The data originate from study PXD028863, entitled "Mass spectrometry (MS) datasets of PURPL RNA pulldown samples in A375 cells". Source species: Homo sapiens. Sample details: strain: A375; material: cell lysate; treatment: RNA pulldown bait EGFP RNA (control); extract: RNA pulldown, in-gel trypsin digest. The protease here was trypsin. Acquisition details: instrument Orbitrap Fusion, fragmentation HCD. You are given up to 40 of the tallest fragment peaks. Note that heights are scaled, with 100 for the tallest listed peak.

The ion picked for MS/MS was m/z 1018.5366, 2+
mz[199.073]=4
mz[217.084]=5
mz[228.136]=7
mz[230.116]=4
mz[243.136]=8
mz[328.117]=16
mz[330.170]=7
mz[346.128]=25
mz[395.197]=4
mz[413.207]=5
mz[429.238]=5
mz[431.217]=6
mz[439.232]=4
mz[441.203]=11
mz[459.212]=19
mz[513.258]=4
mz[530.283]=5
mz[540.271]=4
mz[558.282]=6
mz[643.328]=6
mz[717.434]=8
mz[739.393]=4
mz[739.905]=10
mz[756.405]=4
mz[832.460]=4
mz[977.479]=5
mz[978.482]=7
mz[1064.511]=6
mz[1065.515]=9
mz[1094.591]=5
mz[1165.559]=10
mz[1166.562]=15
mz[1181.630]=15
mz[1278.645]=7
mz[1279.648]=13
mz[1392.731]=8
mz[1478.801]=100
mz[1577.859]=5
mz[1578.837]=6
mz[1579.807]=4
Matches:
  TVEEVYVEM(ox)LKPRDGVR | 60%
Measured neutral mass: 2035.059 Da
Peak identities: 330.170 (b3), 431.217 (a4), 441.203 (b4-H2O), 459.212 (b4), 540.271 (b5-H2O), 558.282 (b5), 739.905 (y12++), 1478.801 (y12), 1577.859 (y13)
Further peaks fit a co-eluting peptide: INTQWLLTSGTTEANAWK (2+, m/z 1017.53): 228.136 (b2), 643.328 (b5), 977.479 (y9), 1064.511 (y10), 1165.559 (y11), 1278.645 (y12)